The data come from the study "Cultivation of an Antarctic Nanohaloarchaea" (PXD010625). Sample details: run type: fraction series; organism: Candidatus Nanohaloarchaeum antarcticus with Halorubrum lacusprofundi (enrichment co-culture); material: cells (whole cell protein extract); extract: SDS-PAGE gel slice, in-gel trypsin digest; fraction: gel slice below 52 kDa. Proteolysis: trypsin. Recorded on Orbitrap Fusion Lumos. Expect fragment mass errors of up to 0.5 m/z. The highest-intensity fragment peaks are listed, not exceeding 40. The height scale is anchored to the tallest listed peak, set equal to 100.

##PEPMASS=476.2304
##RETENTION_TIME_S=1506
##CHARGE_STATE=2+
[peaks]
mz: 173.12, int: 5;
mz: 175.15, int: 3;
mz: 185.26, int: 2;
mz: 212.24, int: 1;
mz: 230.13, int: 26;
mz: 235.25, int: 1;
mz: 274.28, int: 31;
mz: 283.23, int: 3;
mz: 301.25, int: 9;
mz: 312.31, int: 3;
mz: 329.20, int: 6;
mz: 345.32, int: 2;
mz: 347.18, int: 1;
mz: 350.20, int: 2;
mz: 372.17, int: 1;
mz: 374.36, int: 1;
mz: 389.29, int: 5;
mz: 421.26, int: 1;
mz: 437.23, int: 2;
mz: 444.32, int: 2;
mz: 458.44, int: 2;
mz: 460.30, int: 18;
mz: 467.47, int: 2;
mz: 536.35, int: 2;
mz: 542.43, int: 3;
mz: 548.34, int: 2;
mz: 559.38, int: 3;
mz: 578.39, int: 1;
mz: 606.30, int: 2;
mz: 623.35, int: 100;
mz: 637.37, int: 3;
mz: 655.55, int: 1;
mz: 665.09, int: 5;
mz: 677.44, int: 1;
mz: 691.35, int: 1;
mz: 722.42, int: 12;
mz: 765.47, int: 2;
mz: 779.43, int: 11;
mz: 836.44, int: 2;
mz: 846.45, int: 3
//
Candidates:
  DGGVYADVR, probability 99%
Molecular formula: C40H62N12O15
Monoisotopic mass: 950.4458 Da
Explained intensity: 82%
Bonds covered: 7 of 8
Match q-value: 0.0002
Residues whose order the peaks leave open: D1-G2
Assigned peaks:
ion	m/z
b2	173.12
y1	175.15
b3	230.13
y2	274.28
a4	301.25
y5²⁺	312.31
b4	329.20
y3	389.29
y4	460.30
y5-NH3	606.30
y5	623.35
y6	722.42
y7	779.43